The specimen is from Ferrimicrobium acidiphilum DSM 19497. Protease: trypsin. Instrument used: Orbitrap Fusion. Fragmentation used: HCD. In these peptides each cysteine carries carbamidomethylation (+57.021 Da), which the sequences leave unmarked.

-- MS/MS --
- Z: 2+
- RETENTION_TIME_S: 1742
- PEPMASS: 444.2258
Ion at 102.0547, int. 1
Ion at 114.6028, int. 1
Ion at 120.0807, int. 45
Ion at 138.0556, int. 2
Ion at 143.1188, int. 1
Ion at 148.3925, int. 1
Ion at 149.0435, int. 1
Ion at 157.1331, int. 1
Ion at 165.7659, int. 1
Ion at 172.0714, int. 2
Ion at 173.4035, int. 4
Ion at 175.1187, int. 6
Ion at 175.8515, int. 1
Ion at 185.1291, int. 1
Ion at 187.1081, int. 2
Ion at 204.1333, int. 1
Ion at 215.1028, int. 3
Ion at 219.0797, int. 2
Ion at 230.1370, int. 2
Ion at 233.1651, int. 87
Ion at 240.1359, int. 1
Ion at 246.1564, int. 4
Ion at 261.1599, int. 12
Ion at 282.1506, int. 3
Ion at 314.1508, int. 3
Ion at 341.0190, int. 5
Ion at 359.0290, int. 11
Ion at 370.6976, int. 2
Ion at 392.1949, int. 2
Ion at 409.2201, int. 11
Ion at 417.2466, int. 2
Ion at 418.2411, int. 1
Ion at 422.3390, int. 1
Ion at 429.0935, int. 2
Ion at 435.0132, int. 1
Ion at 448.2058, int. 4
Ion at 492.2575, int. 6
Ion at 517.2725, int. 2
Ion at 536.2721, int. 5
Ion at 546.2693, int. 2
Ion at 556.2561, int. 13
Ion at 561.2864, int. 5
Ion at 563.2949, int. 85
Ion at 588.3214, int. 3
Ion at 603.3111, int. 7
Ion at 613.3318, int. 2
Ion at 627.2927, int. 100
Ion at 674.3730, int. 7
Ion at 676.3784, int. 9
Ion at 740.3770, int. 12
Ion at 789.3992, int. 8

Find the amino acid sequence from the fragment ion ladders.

The precursor at m/z 444.2258, charge 2+, has a neutral mass of 886.437 Da.

The y series is read from the C-terminus and starts from water plus a proton (19.018):
y1 175.1187: +156.1009 = R
y2 246.1564: +71.0377 = A
y3 409.2201: +163.0637 = Y
y4 556.2561: +147.0360 = M(+15.99)
y5 627.2927: +71.0366 = A
y6 740.3770: +113.0843 = L/I
Delta mass, final y ion to intact peptide (MH+): 147.07 = F

Spectrum assigned to FIAM(ox)YAR (calc. 886.437 Da). The steps do not tell L from I, so the letters chosen there are not shown by the ladders.

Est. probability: 0.99
Peak identities: Imm-F (120.0807); internal IA-CO (157.1331); y1 (175.1187); internal IA (185.1291); internal AM(ox) (219.0797); a2 (233.1651); y2 (246.1564); b2 (261.1599); y5-CH4SO++ (282.1506); y5++ (314.1508); y3-NH3 (392.1949); y3 (409.2201); y4-CH4SO (492.2575); y4 (556.2561); y5-CH4SO (563.2949); y5 (627.2927); y6-CH4SO (676.3784); y6 (740.3770)